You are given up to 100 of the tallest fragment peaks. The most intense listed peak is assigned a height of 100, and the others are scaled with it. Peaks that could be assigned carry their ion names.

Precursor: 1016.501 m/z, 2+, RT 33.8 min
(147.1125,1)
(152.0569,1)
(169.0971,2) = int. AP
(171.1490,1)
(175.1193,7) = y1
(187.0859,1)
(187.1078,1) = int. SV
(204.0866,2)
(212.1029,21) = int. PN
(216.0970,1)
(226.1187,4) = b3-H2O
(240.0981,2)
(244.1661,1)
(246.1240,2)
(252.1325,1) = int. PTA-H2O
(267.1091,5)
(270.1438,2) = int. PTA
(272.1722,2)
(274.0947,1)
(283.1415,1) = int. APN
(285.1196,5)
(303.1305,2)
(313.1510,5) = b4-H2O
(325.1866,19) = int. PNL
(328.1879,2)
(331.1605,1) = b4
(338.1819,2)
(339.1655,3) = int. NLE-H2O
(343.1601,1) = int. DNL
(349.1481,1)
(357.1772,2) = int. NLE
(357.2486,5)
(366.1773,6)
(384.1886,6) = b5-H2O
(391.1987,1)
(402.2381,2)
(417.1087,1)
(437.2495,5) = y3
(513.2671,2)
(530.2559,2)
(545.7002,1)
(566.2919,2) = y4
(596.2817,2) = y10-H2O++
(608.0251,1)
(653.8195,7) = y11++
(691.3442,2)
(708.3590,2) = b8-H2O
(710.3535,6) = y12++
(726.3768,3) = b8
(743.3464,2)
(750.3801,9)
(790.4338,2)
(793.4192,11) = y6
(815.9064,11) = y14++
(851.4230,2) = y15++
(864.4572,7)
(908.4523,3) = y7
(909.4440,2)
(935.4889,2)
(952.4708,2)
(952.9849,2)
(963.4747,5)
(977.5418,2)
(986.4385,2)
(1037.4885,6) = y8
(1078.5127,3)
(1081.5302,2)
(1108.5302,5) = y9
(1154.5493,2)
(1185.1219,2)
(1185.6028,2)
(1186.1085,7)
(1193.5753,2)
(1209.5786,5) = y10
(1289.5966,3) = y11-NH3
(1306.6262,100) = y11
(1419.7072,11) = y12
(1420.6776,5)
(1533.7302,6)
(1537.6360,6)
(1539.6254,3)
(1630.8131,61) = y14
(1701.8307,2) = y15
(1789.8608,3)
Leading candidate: GSVSAPNLPTAEDNLEYVR - very strong
Modifications: none
Calculated monoisotopic mass: 2030.9909 Da
Source protein: Crk-like protein (CRKL, P46109)
Position in protein: 111-129
Organism: Homo sapiens
Observed mass: 2030.987 Da

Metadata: Sample species: Homo sapiens. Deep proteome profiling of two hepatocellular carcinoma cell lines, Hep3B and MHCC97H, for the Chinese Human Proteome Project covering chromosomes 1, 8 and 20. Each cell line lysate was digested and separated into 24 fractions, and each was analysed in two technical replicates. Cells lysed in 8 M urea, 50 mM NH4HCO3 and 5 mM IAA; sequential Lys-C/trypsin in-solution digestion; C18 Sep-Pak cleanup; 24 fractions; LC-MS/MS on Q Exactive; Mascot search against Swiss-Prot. The sample: run type: fraction series; strain: Hep3B; material: cells; health: hepatocellular carcinoma; method: Q Exactive, data-dependent LC-MS/MS; fraction: fraction 1. Ion dissociation was performed by HCD.